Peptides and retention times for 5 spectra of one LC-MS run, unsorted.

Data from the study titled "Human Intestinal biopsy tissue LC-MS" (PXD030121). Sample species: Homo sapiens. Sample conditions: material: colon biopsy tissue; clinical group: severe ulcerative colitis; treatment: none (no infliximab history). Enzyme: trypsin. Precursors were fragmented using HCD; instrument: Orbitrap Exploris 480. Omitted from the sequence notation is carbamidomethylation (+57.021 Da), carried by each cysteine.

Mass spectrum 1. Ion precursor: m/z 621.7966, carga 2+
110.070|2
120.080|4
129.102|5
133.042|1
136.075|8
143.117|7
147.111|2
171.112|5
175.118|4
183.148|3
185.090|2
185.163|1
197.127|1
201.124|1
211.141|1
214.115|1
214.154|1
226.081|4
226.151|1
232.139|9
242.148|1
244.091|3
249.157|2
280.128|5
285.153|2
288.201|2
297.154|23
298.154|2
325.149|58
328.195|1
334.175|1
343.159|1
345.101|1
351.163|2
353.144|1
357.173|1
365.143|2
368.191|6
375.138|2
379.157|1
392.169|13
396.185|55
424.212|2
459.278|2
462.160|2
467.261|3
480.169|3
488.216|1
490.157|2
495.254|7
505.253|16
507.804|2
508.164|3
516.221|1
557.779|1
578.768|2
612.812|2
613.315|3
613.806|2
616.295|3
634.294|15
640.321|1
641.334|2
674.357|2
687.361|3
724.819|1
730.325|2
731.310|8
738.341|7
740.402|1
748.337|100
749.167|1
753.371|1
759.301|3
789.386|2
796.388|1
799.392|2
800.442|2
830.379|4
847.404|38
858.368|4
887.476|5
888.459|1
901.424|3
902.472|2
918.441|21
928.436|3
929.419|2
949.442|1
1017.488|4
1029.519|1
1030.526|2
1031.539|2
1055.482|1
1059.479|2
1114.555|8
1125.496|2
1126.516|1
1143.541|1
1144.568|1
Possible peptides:
* (pyro)-QNVAVNELCGR (0.99)
Marked peaks:
imm. C(cam)	133.04
internal-VA-CO	143.12
internal-VA	171.11
y1+	175.12
internal-NV	214.12
b2+	226.08
y2+	232.14
internal-NE	244.09
internal-NVA	285.15
a3+	297.15
b3+	325.15
internal-VNE	343.16
internal-NEL	357.17
a4+	368.19
y3-NH3+	375.14
b4-NH3+	379.16
y3+	392.17
b4+	396.19
a5+	467.26
b5+	495.25
y4+	505.25
y5+	634.29
y6-H2O+	730.33
y6-NH3+	731.31
b7+	738.34
y6+	748.34
y7-NH3+	830.38
y7+	847.40
y8+	918.44
RT: 38.9 min

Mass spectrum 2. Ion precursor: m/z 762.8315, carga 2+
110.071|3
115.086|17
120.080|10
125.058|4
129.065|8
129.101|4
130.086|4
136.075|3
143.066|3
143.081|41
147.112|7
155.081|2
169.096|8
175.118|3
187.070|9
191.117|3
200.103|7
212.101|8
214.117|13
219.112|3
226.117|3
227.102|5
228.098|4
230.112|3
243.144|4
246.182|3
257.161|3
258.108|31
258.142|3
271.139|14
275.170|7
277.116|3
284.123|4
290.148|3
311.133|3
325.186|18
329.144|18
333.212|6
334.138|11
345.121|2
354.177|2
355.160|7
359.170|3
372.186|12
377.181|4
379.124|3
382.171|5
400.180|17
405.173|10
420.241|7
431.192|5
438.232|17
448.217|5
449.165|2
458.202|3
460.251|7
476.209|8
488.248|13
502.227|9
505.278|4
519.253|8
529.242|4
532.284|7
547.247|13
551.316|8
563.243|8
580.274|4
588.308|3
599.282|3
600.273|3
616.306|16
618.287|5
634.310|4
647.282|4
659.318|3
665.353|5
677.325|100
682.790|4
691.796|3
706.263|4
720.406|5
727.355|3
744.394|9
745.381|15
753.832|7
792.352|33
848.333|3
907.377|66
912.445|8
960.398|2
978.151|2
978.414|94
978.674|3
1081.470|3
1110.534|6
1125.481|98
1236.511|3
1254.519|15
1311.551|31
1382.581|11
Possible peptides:
* AAAGEFADDPCSSVK (0.99)
Marked peaks:
a2+	115.09
imm. F	120.08
internal-AG	129.07
y1-H2O+	129.10
y1-NH3+	130.09
b2+	143.08
y1+	147.11
internal-GE	187.07
internal-FA-CO	191.12
internal-AAG	200.10
b3+	214.12
internal-FA	219.11
a4+	243.14
y2+	246.18
internal-AGE	258.11
b4+	271.14
internal-EF	277.12
internal-AAGE	329.14
y3+	333.21
internal-GEF	334.14
internal-PCS	345.12
a5+	372.19
b5-H2O+	382.17
b5+	400.18
internal-AGEF	405.17
y4+	420.24
internal-FADD	449.17
a6+	519.25
b6-H2O+	529.24
b6+	547.25
y10++	563.24
y5+	580.27
b7-H2O+	600.27
b7+	618.29
y6-H2O+	659.32
y6+	677.33
y13-H2O++	682.79
y13++	691.80
p-H2O++	753.83
y7+	792.35
b9+	848.33
y8+	907.38
y9-H2O+	960.40
y9+	978.41
y10+	1125.48
y11-H2O+	1236.51
y11+	1254.52
y12+	1311.55
y13+	1382.58
RT: 22.1 min

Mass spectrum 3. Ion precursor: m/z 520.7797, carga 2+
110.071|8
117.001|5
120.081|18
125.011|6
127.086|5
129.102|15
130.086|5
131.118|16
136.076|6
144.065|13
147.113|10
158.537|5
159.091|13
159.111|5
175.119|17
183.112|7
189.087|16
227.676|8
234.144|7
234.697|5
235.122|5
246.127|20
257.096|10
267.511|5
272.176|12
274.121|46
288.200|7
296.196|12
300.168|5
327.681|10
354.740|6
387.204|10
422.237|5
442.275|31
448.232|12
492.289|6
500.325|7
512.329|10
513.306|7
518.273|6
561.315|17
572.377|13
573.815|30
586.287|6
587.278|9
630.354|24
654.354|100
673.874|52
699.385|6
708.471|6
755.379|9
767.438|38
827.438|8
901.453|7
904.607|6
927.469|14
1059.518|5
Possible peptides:
* LCLPDGPLR (0.99)
Marked peaks:
y1+	175.12
a2+	246.13
b2+	274.12
y2+	288.20
y6++	327.68
b3+	387.20
y4+	442.28
y6+	654.35
y7+	767.44
y8+	927.47
RT: 48.5 min

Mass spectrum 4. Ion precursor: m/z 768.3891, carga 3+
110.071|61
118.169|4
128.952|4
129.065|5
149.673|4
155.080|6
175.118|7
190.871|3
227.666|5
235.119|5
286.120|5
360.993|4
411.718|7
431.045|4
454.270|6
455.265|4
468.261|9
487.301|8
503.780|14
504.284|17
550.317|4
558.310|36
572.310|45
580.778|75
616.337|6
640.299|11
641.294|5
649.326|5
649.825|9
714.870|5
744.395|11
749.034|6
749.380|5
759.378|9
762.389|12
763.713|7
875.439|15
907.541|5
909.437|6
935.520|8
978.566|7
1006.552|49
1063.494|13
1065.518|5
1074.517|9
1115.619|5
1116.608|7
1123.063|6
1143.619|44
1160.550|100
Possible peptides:
* RPLGHGFGLAHPGMMQELQAR (0.99)
Marked peaks:
imm. H	110.07
internal-PG	155.08
y1+	175.12
internal-HP	235.12
internal-PGM	286.12
b8++	411.72
b9++	468.26
y4+	487.30
b10++	503.78
b10++ isotope	504.28
b11++	572.31
y10++	580.78
y5+	616.34
y11-H2O++	640.30
b14++	714.87
y6+	744.40
p-H2O+++	762.39
y7+	875.44
b9+	935.52
b10+	1006.55
y9+	1063.49
y20-NH3++	1065.52
a11+	1115.62
b11+	1143.62
y10+	1160.55
RT: 38.0 min

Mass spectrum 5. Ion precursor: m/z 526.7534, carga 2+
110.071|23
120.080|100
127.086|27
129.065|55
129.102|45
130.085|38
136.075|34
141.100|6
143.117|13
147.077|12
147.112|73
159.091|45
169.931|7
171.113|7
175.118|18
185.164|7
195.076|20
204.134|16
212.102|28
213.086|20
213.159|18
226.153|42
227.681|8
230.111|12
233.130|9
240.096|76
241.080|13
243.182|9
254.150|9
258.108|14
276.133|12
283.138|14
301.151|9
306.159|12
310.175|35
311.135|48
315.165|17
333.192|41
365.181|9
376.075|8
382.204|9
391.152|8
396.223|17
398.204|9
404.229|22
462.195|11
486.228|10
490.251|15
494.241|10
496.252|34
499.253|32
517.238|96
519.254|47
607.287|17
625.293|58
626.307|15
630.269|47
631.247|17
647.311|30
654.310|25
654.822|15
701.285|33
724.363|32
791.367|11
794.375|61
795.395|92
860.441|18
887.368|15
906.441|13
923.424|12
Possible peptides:
* EQAVEWYK (0.99)
Marked peaks:
y1-H2O+	129.10
y1-NH3+	130.09
imm. Y	136.08
y1+	147.11
imm. W	159.09
a2+	230.11
b2-H2O+	240.10
b2-NH3+	241.08
b2+	258.11
a3+	301.15
y2+	310.18
b3-H2O+	311.14
y6++	398.20
internal-AVEW	486.23
y3+	496.25
y4-H2O+	607.29
y4+	625.29
y5+	724.36
y6+	795.40
Probably mixed in: QEFQDAWK/2 at m/z 526.24, with y2+ 333.19, y3+ 404.23, y4+ 519.25, y5+ 647.31, y6+ 794.38, y7+ 923.42
RT: 25.6 min